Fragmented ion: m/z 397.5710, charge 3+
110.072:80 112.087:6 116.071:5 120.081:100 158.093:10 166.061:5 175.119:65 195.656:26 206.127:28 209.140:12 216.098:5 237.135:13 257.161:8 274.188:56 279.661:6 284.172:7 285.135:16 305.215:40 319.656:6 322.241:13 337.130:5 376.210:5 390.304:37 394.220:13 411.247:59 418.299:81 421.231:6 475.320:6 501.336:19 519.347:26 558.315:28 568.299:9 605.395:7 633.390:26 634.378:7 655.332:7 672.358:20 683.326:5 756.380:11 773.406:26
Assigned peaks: 175.119 y1 +R, 274.188 y2 +V, 411.247 y3 +H, 206.127 y3++, 558.315 y4 +F, 279.661 y4++, 672.358 y5 +N, 773.406 y6 +T, 418.299 b1 +[+304.2071]-L, 519.347 b2 +T, 633.390 b3 +N, 158.093 y1-NH3, 257.161 y2-NH3, 394.220 y3-NH3, 655.332 y5-NH3, 756.380 y6-NH3, 501.336 b2-H2O, 390.304 a1, 605.395 a3, 209.140 int(HV-CO), 216.098 int(TN), 237.135 int(HV), 285.135 int(FH), 110.072 immonium H, 112.087 immonium R-NH3, 120.081 immonium F, 305.215 tag ion
Top candidate: [+304.2071]-LTNFHVR (confidence 0.75) or another sequence or form (confidence 0.25)
Measured neutral mass: 1189.691 Da

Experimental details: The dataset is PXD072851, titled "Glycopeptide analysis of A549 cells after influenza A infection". Sample conditions: organism: Homo sapiens; influenza A virus; strain: A549; material: cells; fraction: F13. Cleavage enzyme: trypsin. Fragmentation type: HCD.